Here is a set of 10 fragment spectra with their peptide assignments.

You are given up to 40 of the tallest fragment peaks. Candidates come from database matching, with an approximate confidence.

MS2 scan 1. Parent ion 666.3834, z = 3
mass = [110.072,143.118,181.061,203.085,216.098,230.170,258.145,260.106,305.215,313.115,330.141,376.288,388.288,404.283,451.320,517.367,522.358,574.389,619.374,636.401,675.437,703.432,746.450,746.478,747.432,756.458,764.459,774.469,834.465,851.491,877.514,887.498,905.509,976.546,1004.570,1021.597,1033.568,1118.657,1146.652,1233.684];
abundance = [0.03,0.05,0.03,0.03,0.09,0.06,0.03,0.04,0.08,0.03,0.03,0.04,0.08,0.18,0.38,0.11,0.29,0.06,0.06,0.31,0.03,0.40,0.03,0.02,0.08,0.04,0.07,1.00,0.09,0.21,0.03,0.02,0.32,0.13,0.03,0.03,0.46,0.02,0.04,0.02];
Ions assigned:
203.09,int. AM
216.10,int. SQ
258.15,int. GIS
260.11,int. MAG
305.22,cleaved tag
330.14,int. SQN
376.29,a1
404.28,b1
451.32,y1
517.37,b2
522.36,y2
574.39,b3
619.37,y3-NH3
636.40,y3
675.44,a4
703.43,b4
746.45,y4-H2O
746.48,a5
747.43,y4-NH3
756.46,b5-H2O
764.46,y4
774.47,b5
834.47,y5-NH3
851.49,y5
877.51,a6
887.50,b6-H2O
905.51,b6
976.55,b7
1004.57,y7-NH3
1021.60,y7
1033.57,b8
1118.66,a9
1146.65,b9
1233.68,b10
Interpretation: [+304.2071]-VLGEAMAGISQNAK[+304.2071]
Match confidence: very high

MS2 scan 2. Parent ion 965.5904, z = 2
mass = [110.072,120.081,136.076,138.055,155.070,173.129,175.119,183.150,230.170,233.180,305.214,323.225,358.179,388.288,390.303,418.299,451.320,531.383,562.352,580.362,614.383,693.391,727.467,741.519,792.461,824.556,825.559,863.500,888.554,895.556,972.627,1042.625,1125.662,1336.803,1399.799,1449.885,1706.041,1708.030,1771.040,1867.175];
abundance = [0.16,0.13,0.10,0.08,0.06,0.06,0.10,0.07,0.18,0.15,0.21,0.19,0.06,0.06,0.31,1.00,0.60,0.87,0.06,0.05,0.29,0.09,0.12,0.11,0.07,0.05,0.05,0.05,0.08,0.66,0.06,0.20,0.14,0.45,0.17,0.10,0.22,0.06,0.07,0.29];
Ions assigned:
120.08,Imm-F
136.08,Imm-Y
305.21,cleaved tag
358.18,int. PIM[+15.9949]
390.30,a1
418.30,b1
451.32,y1
531.38,b2
614.38,y2
727.47,y3
741.52,b4
824.56,b5-CH4SO
825.56,b5-CH4SO M+1
888.55,b5
895.56,y5
1042.63,y6
1125.66,y7-CH4SO
1399.80,y9
Interpretation: [+304.2071]-ILPIM[+15.9949]FPALYK[+304.2071]
Match confidence: very high

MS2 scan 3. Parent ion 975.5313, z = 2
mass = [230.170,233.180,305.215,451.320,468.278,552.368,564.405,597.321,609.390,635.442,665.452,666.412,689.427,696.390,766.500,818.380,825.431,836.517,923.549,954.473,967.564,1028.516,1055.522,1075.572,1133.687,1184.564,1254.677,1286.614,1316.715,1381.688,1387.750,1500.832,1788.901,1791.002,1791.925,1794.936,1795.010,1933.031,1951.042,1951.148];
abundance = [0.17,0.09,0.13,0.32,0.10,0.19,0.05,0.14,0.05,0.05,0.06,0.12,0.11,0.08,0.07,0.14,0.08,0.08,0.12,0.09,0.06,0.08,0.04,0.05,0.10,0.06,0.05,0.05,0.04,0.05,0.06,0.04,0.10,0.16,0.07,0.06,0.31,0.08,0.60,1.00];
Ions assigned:
305.22,cleaved tag
451.32,y1
468.28,b1
552.37,y2
597.32,b2
665.45,y3
696.39,b3
766.50,y4
825.43,b4
954.47,b5
1055.52,b6
1184.56,b7
1254.68,y8
Interpretation: [+304.2071]-YEVEETETITK[+304.2071]
Match confidence: very high

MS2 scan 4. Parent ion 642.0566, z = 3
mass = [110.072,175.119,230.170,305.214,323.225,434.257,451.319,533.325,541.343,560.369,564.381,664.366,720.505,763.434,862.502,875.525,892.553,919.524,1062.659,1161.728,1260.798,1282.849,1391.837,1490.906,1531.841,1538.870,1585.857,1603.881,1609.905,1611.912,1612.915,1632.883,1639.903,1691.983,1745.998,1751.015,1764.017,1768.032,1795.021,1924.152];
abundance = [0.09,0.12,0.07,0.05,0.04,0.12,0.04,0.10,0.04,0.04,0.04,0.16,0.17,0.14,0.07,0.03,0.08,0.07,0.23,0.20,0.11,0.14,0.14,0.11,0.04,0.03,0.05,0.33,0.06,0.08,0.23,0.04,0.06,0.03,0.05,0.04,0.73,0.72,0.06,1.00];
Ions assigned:
175.12,y1
305.21,cleaved tag
434.26,b1
533.33,b2
664.37,b3
720.51,y3
763.43,b4
862.50,b5
875.53,b11++
892.55,y5
919.52,b6
1062.66,y7
1161.73,y8
1260.80,y9
1391.84,y10
1490.91,y11
1924.15,prec
Interpretation: [+304.2071]-EVMVVGIGDK[+304.2071]LR
Match confidence: very high

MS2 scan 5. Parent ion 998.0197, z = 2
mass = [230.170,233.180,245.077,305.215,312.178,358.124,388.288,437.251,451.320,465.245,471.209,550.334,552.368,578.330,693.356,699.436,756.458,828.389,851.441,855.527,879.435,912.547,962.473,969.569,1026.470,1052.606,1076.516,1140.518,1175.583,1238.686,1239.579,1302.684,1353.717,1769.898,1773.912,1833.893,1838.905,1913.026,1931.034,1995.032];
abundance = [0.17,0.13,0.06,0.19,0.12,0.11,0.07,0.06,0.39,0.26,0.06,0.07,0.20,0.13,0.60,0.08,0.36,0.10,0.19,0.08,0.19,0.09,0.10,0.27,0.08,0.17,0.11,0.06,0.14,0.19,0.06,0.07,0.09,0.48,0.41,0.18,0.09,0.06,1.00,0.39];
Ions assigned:
305.22,cleaved tag
437.25,a1
451.32,y1
465.25,b1
550.33,a2
552.37,y2
578.33,b2
693.36,b3
699.44,y3
756.46,y4
851.44,a4
855.53,y5
879.44,b4
912.55,y6
962.47,b5-CH4SO
969.57,y7
1026.47,b5
1052.61,y8-CH4SO
1076.52,b7-CH4SO
1140.52,b7
1175.58,b8-CH4SO
1238.69,y9-CH4SO
1239.58,b8
1302.68,y9
1353.72,y10-CH4SO
1995.03,prec
Interpretation: [+304.2071]-C[+57.0215]IDWM[+15.9949]GGVGFTK[+304.2071]
Match confidence: very high

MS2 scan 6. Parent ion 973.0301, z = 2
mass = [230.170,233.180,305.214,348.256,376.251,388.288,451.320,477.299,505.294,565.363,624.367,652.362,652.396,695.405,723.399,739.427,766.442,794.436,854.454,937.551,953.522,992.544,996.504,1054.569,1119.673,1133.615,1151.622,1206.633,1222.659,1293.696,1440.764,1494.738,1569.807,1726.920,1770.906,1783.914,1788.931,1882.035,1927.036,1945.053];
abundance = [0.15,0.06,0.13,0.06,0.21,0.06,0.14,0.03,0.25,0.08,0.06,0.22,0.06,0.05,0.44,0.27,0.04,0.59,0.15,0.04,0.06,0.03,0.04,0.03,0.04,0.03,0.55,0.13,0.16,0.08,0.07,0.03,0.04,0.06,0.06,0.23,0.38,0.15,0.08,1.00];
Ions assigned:
305.21,cleaved tag
348.26,a1
376.25,b1
451.32,y1
477.30,a2
505.29,b2
565.36,y2
624.37,a3
652.36,b3
652.40,y3
695.41,a4
723.40,b4
739.43,y4
766.44,a5
794.44,b5
854.45,y5
953.52,y6
992.54,b7
1054.57,y7
1133.62,y8-H2O
1151.62,y8
1206.63,b9
1222.66,y9
1293.70,y10
1440.76,y11
1494.74,b12
1569.81,y12
1945.05,prec
Interpretation: [+304.2071]-AEFAAPTVDSSNK[+304.2071]
Match confidence: very high

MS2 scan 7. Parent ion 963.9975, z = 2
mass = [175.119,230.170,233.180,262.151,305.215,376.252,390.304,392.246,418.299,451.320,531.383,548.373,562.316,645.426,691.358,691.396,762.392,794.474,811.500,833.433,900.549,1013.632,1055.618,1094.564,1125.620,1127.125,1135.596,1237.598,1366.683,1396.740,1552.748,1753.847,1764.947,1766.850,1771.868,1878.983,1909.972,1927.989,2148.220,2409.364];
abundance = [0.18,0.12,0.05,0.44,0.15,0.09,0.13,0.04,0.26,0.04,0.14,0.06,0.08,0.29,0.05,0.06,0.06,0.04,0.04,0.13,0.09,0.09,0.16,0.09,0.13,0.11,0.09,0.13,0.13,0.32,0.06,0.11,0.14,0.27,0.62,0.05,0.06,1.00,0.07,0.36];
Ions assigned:
175.12,y1
305.22,cleaved tag
376.25,b1
562.32,b3
691.36,b4
762.39,b5
833.43,b6
1094.56,y9
Interpretation: [+304.2071]-AADEAAPIFQYVGDR
Match confidence: high

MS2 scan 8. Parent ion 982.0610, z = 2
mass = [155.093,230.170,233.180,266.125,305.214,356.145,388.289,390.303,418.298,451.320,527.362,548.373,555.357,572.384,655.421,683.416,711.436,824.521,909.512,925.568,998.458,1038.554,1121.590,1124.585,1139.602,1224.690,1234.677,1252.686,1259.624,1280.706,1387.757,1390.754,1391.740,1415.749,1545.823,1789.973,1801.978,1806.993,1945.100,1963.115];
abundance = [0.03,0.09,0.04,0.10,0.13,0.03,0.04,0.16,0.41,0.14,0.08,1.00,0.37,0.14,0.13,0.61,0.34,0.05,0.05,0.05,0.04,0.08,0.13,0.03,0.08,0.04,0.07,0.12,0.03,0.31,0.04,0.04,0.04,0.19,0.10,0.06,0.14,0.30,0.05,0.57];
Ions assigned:
266.13,int. HQ
305.21,cleaved tag
356.15,int. PEE
390.30,a1
418.30,b1
451.32,y1
527.36,a2
548.37,y2
555.36,b2
655.42,a3
683.42,b3
711.44,y3
824.52,y4
909.51,b5
925.57,y5
1038.55,b6
1121.59,b7-H2O
1139.60,b7
1224.69,a8
1234.68,b8-H2O
1252.69,b8
1280.71,y8
1387.76,a9
1390.75,y9-H2O
1391.74,y9-NH3
1415.75,b9
1545.82,y10
1963.12,prec
Interpretation: [+304.2071]-IHQPEETIYPK[+304.2071]
Match confidence: very high

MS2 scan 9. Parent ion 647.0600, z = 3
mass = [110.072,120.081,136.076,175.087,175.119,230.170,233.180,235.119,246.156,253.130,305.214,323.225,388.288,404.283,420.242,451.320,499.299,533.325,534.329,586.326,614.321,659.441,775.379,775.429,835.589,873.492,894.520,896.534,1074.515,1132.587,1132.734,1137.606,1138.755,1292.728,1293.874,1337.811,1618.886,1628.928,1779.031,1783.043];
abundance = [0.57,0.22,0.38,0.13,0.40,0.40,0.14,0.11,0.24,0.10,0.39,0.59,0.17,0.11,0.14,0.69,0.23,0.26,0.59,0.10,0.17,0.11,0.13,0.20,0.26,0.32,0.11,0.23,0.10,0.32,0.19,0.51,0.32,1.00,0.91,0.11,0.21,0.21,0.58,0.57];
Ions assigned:
175.12,y1
305.21,cleaved tag
873.49,y8
1337.81,b7
Interpretation: [+304.2071]-K[+304.2071]VMVAEALNISR
Match confidence: high

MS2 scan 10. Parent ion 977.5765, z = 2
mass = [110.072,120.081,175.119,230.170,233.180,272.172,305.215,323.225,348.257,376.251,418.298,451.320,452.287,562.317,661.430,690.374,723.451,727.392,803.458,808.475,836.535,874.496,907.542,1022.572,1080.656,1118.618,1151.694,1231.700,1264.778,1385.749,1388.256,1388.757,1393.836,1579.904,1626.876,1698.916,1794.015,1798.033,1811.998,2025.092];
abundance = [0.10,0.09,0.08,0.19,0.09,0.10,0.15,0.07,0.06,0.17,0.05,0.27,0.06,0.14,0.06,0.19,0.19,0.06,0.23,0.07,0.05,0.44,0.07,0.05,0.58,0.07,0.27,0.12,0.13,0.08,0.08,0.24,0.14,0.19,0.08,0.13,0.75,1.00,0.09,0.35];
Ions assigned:
120.08,Imm-F
175.12,y1
272.17,y2
305.22,cleaved tag
348.26,a1
376.25,b1
452.29,int. LPQL
562.32,b3
690.37,b4
723.45,y6
803.46,b5
836.54,y7
874.50,b6
1080.66,y9
1118.62,b8
1151.69,y10
1231.70,b9
1264.78,y11
Interpretation: [+304.2071]-AGEQLAPFLPQLLPR
Match confidence: very high

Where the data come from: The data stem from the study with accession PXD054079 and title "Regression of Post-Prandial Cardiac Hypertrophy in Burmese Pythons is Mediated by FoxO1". Organism of origin: Python bivittatus. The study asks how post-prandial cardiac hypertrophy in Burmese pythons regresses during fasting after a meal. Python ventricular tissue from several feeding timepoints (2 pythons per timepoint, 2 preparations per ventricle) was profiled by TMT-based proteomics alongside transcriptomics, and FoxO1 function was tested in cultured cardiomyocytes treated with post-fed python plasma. Peptides were generated by digestion with trypsin. The data come from Q Exactive HF-X. Where isotope peaks gave a fragment's charge, it was converted to its singly charged m/z.